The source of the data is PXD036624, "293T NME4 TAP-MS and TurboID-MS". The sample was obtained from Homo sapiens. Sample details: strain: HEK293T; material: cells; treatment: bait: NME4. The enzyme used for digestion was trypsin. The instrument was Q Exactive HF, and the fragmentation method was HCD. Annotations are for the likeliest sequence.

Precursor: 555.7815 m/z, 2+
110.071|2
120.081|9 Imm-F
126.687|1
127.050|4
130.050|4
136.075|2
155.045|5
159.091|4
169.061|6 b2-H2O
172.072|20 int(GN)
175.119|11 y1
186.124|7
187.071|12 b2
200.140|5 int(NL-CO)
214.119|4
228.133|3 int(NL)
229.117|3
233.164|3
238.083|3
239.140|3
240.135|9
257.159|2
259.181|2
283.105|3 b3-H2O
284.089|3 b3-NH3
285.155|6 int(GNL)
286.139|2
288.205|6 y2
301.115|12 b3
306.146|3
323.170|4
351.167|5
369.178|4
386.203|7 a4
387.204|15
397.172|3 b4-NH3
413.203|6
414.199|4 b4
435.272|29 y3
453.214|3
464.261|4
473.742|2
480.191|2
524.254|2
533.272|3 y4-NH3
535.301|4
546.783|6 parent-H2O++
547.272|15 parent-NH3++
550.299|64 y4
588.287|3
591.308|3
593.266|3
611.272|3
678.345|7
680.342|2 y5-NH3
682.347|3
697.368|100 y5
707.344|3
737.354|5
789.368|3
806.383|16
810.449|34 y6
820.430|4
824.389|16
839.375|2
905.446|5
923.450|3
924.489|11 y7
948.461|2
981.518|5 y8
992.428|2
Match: Q[Deamidated]GNLFDFLR
Estimated confidence: confident
PTMs: deamidation on Q1
Chemical formula: C51H75N13O15
Theoretical neutral mass: 1109.5506 Da
Intensity explained: 66%
Bonds covered: 8 of 8
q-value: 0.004
From protein: 5'-nucleotidase domain-containing protein 2 (NT5DC2, Q9H857)
Protein positions: 336-344
Observed mass: 1109.548 Da